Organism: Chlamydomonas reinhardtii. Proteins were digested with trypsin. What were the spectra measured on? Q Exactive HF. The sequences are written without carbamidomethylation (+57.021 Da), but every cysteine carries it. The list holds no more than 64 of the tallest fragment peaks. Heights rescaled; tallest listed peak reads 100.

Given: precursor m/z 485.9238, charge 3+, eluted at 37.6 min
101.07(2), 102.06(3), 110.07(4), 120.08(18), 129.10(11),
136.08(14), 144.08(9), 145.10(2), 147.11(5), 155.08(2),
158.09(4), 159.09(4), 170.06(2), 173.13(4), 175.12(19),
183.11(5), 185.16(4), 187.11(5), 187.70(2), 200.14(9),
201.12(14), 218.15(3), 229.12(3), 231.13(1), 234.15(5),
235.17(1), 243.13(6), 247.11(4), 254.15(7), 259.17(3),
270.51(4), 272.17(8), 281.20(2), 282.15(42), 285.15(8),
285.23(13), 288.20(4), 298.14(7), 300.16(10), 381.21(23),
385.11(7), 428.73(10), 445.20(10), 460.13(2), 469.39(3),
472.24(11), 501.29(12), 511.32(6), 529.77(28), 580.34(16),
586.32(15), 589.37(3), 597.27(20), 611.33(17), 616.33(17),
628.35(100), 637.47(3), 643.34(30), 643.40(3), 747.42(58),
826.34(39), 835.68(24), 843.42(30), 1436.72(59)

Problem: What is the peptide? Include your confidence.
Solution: GLNLSDLDPAERR
Match probability: 99%

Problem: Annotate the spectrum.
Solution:
y1 175.12
y5 628.35
y7 2+ 428.73
y9 2+ 529.77
y10 2+ 586.32
y11 2+ 643.34
b3 285.15
y1-NH3 158.09
y5-NH3 611.33
b4-NH3 381.21
internal PAE 298.14
immonium E 102.06

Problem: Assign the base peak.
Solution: m/z 628.35 is labelled y5, which refers to the last 5 residues (PAERR), charge 1+.